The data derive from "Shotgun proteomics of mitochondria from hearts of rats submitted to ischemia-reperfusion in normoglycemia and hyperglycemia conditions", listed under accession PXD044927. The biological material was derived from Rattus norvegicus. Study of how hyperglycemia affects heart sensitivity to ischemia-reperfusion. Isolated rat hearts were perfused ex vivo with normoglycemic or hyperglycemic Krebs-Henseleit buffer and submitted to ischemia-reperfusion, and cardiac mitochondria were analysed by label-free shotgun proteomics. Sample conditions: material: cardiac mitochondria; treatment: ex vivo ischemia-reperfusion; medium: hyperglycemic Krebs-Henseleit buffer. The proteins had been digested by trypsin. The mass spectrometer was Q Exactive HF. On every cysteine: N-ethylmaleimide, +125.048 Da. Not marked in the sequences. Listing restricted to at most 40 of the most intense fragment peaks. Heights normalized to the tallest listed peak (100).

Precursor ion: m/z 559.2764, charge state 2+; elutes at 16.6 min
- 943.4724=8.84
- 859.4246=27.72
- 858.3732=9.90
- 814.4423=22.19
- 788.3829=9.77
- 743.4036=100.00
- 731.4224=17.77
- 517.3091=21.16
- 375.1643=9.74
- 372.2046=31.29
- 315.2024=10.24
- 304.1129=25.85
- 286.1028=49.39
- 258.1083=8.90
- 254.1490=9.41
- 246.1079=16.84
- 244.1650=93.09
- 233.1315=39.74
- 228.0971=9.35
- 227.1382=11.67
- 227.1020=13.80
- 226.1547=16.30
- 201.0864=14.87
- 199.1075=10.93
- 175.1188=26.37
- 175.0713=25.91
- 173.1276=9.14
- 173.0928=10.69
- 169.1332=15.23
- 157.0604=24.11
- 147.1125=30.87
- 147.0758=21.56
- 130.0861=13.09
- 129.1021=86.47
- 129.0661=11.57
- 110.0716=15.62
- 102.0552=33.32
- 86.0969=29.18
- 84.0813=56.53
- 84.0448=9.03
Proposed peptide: SSEAPETLQR - 0.99
PTMs: none; Calculated mass: 1116.5411 Da; Mass error: -2.6 ppm; Backbone bonds with an ion: 5 of 9; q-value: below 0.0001; From protein: Threonine--tRNA ligase, mitochondrial (Tars2, Q68FW7); Observed mass: 1116.538 Da; Order taken from the database: P5-E6, T7-Q9
Labelled peaks: [(175.1188, "y1"), (517.3091, "y4"), (743.4036, "y6"), (372.2046, "y6^2+"), (814.4423, "y7"), (175.0713, "b2"), (304.1129, "b3"), (157.0604, "b2-H2O"), (286.1028, "b3-H2O"), (147.0758, "a2"), (84.0448, "E-H2O immonium"), (86.0969, "L/I immonium"), (102.0552, "E immonium")]